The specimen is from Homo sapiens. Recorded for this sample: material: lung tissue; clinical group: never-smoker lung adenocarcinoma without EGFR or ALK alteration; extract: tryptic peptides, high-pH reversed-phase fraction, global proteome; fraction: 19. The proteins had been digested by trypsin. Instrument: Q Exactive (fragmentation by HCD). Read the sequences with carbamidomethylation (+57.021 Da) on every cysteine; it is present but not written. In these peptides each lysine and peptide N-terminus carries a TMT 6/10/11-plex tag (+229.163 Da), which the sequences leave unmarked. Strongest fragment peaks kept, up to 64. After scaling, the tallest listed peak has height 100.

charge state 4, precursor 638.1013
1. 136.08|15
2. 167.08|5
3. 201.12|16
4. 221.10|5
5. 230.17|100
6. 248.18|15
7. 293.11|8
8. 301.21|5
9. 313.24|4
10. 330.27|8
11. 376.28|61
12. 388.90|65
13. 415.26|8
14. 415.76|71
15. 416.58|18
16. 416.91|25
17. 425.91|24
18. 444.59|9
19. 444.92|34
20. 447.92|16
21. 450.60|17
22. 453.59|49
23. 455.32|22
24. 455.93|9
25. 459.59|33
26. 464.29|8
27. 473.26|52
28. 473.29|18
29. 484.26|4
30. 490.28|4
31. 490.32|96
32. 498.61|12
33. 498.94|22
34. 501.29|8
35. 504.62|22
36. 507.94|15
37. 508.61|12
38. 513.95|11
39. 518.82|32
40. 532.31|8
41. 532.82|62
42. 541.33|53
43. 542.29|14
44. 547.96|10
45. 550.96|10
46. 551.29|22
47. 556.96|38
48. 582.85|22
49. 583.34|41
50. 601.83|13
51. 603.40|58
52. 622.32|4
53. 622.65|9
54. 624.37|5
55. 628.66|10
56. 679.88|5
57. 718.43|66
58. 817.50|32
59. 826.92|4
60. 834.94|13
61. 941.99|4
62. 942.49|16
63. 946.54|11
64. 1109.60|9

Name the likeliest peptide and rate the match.
1. AGDKPHM[+15.9949]QTYEVDLNK (90%)

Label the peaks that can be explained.
136.08 [Imm-Y] | 230.17 [cleaved tag] | 301.21 [b1] | 376.28 [y1] | 415.76 [b4 2+] | 464.29 [b5 2+] | 473.26 [b3] | 473.29 [y2-NH3] | 490.32 [y2] | 532.82 [b6 2+] | 603.40 [y3] | 718.43 [y4] | 817.50 [y5] | 946.54 [y6] | 1109.60 [y7]

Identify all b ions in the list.
b1, b3, b4, b5 and b6.